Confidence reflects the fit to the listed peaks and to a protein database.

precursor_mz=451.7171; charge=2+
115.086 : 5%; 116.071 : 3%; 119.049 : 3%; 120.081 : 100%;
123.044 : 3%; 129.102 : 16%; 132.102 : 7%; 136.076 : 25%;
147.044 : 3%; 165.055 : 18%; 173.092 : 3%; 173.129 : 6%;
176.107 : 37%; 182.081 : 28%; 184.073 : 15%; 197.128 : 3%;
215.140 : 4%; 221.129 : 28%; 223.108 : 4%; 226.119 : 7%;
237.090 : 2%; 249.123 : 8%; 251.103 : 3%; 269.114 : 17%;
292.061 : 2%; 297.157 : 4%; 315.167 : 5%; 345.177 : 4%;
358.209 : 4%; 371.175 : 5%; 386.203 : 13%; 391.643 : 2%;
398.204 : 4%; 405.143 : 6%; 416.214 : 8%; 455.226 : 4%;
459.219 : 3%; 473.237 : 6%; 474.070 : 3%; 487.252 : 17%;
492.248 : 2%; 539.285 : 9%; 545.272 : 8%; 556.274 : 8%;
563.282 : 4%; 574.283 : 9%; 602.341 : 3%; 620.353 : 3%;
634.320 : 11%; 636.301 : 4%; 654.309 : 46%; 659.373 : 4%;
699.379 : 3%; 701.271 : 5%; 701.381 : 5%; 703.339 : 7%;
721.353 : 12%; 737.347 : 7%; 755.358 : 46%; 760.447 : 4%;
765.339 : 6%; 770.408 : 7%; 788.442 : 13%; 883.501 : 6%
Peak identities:
120.081	F immonium
136.076	Y immonium
182.081	y1+
221.129	a2+
249.123	b2+
251.103	y2-H2O+
269.114	y2+
315.167	int DKA
345.177	int TDK
358.209	int KAAS
386.203	int DKAA
416.214	int TDKA
492.248	b4+
539.285	y5+
545.272	b5-H2O+
563.282	b5+
634.320	b6+
636.301	y6-H2O+
654.309	y6+
703.339	b7-H2O+
721.353	b7+
737.347	y7-H2O+
755.358	y7+
Top candidate: FTDKAASY
Confidence: very strong, 99%
Modifications: none; Molecular formula: C41H59N9O14; Calculated mass: 901.4181 Da; Precursor error: +1.7 ppm; Explained intensity: 60%; Precursor neutral mass: 901.420 Da

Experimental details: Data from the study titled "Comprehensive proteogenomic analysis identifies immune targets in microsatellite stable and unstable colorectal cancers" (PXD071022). Species sampled: Homo sapiens. The peptides were measured without protease digestion. MS used: Orbitrap Ascend.